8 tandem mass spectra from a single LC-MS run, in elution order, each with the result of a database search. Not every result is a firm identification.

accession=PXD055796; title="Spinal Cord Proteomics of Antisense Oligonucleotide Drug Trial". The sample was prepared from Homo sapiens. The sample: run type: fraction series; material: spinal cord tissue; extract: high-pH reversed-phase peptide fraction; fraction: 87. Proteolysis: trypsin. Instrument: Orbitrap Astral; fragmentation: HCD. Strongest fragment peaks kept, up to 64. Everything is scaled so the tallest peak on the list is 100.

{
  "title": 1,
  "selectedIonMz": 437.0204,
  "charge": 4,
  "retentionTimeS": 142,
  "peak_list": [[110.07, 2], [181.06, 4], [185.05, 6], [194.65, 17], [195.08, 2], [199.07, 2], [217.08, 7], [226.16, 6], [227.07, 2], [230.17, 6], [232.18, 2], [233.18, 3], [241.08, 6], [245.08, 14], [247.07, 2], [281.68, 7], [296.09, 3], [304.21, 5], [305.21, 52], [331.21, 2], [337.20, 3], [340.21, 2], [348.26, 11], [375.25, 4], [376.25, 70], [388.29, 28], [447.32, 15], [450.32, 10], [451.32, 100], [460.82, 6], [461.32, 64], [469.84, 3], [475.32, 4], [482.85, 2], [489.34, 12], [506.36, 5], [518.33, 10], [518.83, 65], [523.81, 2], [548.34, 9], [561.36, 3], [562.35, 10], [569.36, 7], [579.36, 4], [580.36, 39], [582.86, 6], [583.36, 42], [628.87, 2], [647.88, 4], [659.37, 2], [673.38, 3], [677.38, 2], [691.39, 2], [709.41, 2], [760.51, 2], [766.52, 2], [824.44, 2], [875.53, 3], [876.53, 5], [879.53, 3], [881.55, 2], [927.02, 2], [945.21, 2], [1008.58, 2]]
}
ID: (tmtpro)-ALK(tmtpro)DEEK(tmtpro) (99%)
Modifications: a TMTpro tag on the N-terminus, a TMTpro tag on K3 and a TMTpro tag on K7; Theoretical neutral mass: 1744.0552 Da; Precursor mass error: -1.6 ppm; Bonds covered: 6 of 6; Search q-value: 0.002; Observed mass: 1744.052 Da
Peaks accounted for:
451.32 → y1
376.25 → b1
518.83 → b4²⁺
461.32 → b3²⁺
305.21 → tag ion
583.36 → b5²⁺
580.36 → y2
245.08 → int(DE)
489.34 → b2
348.26 → a1
562.35 → y2-H2O
548.34 → int(K(tmtpro)D)
217.08 → int(DE-CO)
281.68 → y2-H2O²⁺
226.16 → y1²⁺
647.88 → b6²⁺
709.41 → y3
824.44 → y4
691.39 → y3-H2O
628.87 → y5²⁺
677.38 → int(K(tmtpro)DE)
659.37 → int(K(tmtpro)DE-H2O)
227.07 → int(DE-H2O)

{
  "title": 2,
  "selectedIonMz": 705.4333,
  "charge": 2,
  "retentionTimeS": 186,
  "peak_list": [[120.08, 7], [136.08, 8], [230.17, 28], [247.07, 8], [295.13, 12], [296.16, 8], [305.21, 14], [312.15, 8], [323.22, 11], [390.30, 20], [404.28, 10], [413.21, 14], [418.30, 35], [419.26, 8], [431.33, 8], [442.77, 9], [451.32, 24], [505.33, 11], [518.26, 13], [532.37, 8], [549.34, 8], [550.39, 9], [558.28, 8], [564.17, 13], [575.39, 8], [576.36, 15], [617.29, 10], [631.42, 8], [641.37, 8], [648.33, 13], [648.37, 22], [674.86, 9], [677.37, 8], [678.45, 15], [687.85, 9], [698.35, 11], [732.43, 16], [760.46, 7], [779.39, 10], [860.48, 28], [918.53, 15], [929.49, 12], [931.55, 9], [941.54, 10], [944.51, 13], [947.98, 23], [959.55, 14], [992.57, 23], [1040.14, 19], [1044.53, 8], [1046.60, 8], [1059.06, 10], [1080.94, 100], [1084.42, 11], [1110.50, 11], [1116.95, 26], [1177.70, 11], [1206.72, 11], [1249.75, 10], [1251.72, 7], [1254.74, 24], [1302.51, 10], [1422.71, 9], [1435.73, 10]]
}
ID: (tmtpro)-LGQEQVK(tmtpro) (80%)
Observed mass: 1408.852 Da
Peaks accounted for:
418.30 → b1
860.48 → b5
451.32 → y1
992.57 → y6
390.30 → a1
732.43 → b4
678.45 → y3
918.53 → y5-NH3
959.55 → b6
941.54 → b6-H2O
550.39 → y2

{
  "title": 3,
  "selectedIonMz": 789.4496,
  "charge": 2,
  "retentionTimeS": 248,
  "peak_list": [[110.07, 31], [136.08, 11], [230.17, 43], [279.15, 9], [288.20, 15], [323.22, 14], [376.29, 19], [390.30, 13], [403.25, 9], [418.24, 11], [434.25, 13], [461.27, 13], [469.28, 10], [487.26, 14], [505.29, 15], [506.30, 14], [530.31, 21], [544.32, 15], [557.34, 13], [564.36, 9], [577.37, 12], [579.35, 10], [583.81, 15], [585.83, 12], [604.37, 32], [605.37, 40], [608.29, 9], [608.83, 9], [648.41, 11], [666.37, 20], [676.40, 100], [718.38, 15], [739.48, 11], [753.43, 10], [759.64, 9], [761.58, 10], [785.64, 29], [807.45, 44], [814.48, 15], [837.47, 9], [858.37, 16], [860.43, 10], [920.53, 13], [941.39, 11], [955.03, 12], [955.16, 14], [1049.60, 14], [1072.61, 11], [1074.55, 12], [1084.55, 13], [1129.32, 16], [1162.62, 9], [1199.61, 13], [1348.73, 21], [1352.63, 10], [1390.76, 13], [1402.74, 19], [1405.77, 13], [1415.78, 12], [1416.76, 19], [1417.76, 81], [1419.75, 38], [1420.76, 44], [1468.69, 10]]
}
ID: (tmtpro)-SNTSLLQQNLR (90%)
Modifications: a TMTpro tag on the N-terminus; Theoretical neutral mass: 1576.8858 Da; Precursor mass error: -0.7 ppm; Bonds covered: 5 of 10; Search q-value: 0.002; From protein: Dedicator of cytokinesis protein 1 (DOCK1, Q14185); Observed mass: 1576.885 Da
Peaks accounted for:
807.45 → b5
530.31 → y4
288.20 → y2
434.25 → y7-NH3²⁺
920.53 → b6
1072.61 → y9
579.35 → a3

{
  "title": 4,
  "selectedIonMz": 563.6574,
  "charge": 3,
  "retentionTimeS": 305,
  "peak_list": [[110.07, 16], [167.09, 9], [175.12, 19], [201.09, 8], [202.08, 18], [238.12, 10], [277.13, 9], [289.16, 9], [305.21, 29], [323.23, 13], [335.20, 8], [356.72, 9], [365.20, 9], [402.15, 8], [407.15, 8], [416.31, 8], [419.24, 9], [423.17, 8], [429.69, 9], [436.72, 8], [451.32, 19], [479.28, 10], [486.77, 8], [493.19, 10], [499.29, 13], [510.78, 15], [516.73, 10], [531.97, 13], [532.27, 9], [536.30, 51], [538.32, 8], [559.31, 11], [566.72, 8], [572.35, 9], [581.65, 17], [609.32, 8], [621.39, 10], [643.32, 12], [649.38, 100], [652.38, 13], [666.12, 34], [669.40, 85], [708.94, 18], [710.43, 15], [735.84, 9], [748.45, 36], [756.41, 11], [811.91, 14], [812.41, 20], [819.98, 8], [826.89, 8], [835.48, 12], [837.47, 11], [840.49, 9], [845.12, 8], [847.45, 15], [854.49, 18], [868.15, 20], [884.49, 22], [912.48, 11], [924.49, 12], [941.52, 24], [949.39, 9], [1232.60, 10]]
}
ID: (tmtpro)-SSGLVSNAPGVQIR (99%)
Modifications: a TMTpro tag on the N-terminus; Theoretical neutral mass: 1687.9542 Da; Precursor mass error: -2.2 ppm; Bonds covered: 8 of 13; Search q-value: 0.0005; From protein: Phosphatidylcholine-sterol acyltransferase (LCAT, P04180); Observed mass: 1687.950 Da
Peaks accounted for:
649.38 → b4
669.40 → y6
536.30 → b3
748.45 → b5
305.21 → tag ion
941.52 → y9
175.12 → y1
202.08 → int(SN)
854.49 → y8
652.38 → y6-NH3
924.49 → y9-NH3
835.48 → b6
837.47 → y8-NH3
621.39 → a4
479.28 → b2
572.35 → y5
335.20 → y6²⁺

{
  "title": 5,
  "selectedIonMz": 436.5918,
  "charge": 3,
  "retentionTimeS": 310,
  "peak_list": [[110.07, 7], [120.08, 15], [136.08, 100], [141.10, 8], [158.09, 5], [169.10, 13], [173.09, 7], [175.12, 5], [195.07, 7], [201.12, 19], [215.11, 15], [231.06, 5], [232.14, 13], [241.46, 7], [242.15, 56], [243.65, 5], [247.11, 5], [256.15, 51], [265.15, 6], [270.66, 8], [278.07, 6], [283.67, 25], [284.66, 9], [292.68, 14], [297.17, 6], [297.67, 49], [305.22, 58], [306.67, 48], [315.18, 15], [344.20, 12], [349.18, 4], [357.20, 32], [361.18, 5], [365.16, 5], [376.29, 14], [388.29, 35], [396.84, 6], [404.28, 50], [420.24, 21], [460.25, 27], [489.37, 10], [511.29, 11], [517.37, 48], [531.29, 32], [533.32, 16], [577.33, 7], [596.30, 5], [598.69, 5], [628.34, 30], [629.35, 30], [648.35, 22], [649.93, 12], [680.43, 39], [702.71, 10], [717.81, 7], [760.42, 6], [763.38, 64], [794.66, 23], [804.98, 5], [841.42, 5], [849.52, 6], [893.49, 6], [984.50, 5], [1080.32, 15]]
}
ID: (tmtpro)-VIYPAVEGR (99%)
Modifications: a TMTpro tag on the N-terminus; Theoretical neutral mass: 1306.7570 Da; Precursor mass error: -2.6 ppm; Bonds covered: 8 of 8; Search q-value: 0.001; From protein: 5'-nucleotidase (NT5E, P21589); Observed mass: 1306.754 Da
Peaks accounted for:
136.08 → immonium Y
305.22 → tag ion
404.28 → b1
517.37 → b2
680.43 → b3
531.29 → y5
628.34 → y6
460.25 → y4
215.11 → y2-NH3
376.29 → a1
232.14 → y2
489.37 → a2
175.12 → y1
361.18 → y3
158.09 → y1-NH3

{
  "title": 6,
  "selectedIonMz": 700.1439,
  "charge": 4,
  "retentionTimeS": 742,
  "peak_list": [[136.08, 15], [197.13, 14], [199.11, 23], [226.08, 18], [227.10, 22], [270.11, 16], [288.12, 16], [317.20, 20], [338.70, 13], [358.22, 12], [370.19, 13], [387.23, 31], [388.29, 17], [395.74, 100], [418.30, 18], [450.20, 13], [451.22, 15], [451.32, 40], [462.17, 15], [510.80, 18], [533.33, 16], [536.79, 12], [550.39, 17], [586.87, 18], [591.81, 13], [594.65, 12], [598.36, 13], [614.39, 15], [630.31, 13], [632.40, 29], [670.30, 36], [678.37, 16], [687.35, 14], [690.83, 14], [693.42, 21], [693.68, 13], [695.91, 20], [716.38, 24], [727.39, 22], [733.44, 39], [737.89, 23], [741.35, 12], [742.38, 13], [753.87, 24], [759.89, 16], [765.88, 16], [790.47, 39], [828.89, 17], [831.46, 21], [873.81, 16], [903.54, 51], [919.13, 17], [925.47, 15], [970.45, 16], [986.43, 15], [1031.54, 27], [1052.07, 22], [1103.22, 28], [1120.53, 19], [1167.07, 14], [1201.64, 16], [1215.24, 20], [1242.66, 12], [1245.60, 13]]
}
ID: (tmtpro)-LDVTLGPVPEIGGSEAPAPQNK(tmtpro) (90%)
Modifications: a TMTpro tag on the N-terminus and a TMTpro tag on K22; Theoretical neutral mass: 2796.5519 Da; Precursor mass error: -1.9 ppm; Bonds covered: 8 of 21; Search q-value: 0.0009; From protein: Probable rRNA-processing protein EBP2 (EBNA1BP2, Q99848); Observed mass: 2796.546 Da
Peaks accounted for:
395.74 → y4²⁺
903.54 → b6
451.32 → y1
790.47 → y4
733.44 → b4
387.23 → y4-NH3²⁺
632.40 → b3
693.42 → y3
418.30 → b1
270.11 → int(SEA-H2O)
288.12 → int(SEA)
533.33 → b2
614.39 → b3-H2O
338.70 → y3-NH3²⁺

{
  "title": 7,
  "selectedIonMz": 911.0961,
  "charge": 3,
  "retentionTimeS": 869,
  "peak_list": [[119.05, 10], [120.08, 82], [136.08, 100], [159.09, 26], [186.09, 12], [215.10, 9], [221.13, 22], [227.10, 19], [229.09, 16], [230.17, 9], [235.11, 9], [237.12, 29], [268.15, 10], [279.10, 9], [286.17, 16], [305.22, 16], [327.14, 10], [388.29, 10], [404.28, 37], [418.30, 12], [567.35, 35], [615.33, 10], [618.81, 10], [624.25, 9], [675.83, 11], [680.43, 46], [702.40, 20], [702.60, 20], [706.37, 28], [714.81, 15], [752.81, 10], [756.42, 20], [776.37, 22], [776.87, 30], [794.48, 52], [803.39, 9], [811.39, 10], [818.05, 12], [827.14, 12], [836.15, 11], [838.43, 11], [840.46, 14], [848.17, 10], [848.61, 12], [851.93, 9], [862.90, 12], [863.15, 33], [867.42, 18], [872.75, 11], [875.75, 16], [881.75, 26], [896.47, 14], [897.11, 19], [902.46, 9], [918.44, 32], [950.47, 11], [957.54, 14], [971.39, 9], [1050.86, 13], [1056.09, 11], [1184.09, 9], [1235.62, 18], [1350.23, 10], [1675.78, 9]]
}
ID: (tmtpro)-VYINYYDMNAANVGWNNSTFA (90%)
Modifications: a TMTpro tag on the N-terminus; Theoretical neutral mass: 2730.2709 Da; Precursor mass error: -1.6 ppm; Bonds covered: 7 of 20; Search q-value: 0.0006; From protein: Macrophage migration inhibitory factor (MIF, P14174); Observed mass: 2730.266 Da
Peaks accounted for:
136.08 → immonium Y
120.08 → immonium F
794.48 → b4
680.43 → b3
404.28 → b1
567.35 → b2
237.12 → y2
159.09 → immonium W
1235.62 → b7
305.22 → tag ion
957.54 → b5

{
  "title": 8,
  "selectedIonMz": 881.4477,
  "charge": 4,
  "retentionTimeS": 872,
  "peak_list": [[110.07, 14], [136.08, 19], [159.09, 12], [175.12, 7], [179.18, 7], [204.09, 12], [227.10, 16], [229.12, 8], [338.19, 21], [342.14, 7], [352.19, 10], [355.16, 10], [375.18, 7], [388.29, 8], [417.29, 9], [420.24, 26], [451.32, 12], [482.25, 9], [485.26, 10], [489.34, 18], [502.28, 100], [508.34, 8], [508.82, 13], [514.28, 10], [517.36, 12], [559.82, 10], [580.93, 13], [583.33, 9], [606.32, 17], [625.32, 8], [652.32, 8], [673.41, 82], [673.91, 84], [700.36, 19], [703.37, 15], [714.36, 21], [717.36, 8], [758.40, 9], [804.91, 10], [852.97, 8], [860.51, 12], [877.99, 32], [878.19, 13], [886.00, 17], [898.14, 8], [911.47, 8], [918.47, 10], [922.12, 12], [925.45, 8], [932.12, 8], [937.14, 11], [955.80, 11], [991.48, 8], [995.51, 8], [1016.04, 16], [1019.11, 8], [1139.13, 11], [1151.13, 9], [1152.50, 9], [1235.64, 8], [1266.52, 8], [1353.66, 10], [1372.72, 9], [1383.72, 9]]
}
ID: (tmtpro)-DWPPIK(tmtpro)PEQAMELLDC(cam)NYPDPMVR (90%)
Modifications: a TMTpro tag on the N-terminus, a TMTpro tag on K6 and carbamidomethylation on C16; Theoretical neutral mass: 3521.7642 Da; Precursor mass error: -0.7 ppm; Bonds covered: 11 of 23; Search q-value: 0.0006; From protein: Phosphatidylinositol 4,5-bisphosphate 3-kinase catalytic subunit alpha isoform (PIK3CA, P42336); Observed mass: 3521.762 Da
Peaks accounted for:
502.28 → y4
673.91 → b6²⁺ iso1
673.41 → b6²⁺
420.24 → b1
714.36 → y6
136.08 → immonium Y
886.00 → b10²⁺
606.32 → b2
1016.04 → b12²⁺
703.37 → b3
159.09 → immonium W
355.16 → int(PEQ)
485.26 → y4-NH3
1353.66 → y20-NH3²⁺
991.48 → y8
1266.52 → y10
175.12 → y1